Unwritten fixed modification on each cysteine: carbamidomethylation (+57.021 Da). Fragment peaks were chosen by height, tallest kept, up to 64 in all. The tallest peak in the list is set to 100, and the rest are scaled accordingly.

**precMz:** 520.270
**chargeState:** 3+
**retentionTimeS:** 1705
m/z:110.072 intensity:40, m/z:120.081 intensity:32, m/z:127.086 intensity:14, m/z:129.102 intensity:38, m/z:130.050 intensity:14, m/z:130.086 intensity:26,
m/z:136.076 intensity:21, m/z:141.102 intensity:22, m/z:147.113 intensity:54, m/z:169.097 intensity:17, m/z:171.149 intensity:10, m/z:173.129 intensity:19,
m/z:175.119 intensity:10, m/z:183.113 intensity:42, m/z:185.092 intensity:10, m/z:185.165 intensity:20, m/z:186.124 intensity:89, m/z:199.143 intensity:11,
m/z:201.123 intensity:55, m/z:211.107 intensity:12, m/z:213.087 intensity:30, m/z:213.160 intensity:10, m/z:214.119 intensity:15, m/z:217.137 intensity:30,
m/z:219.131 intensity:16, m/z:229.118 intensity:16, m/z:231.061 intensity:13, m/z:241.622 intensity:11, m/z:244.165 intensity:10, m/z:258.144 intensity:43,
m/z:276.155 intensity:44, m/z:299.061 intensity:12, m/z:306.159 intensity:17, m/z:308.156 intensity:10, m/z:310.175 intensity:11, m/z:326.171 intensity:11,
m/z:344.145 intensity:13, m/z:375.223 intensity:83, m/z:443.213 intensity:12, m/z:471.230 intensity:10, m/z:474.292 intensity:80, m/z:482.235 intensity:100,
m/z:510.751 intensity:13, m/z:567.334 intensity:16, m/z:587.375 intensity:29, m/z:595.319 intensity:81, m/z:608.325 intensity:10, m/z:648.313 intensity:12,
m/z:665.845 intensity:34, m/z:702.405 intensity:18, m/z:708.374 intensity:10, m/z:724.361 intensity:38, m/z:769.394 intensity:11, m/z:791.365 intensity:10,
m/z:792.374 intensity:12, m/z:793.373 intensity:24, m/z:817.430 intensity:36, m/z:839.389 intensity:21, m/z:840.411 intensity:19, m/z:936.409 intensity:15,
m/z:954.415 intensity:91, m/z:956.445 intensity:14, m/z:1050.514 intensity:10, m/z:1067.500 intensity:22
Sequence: EVDRLEDDLVVEK
Chance of being right: 99%
Runners-up: nothing close
Molecular formula: C66H111N17O26
Cleavages seen: 9 of 12
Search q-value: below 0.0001
Taxon: Nezara viridula
Stretches of unproven order: E1-V2, R4-E6
Peak assignments: {"129.102": "y1-H2O", "130.086": "y1-NH3", "147.113": "y1", "171.149": "internal VV-CO", "185.165": "internal LV-CO", "199.143": "internal VV", "201.123": "a2", "211.107": "b2-H2O", "213.160": "internal LV", "229.118": "b2", "231.061": "internal DD", "241.622": "b4-H2O++", "258.144": "y2-H2O", "276.155": "y2", "344.145": "b3", "375.223": "y3", "443.213": "internal DDLV", "474.292": "y4", "482.235": "b4-H2O", "587.375": "y5", "595.319": "b5-H2O", "665.845": "y11++", "702.405": "y6", "724.361": "b6-H2O", "817.430": "y7", "839.389": "b7-H2O", "954.415": "b8-H2O", "1067.500": "b9-H2O"}

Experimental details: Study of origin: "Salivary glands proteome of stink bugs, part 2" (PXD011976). The sample was prepared from Nezara viridula. Sample conditions: material: salivary glands; sex and stage: mature female; extract: soluble protein extract, trypsin digest. The proteins were cleaved with trypsin. The spectra were recorded on Q Exactive Plus.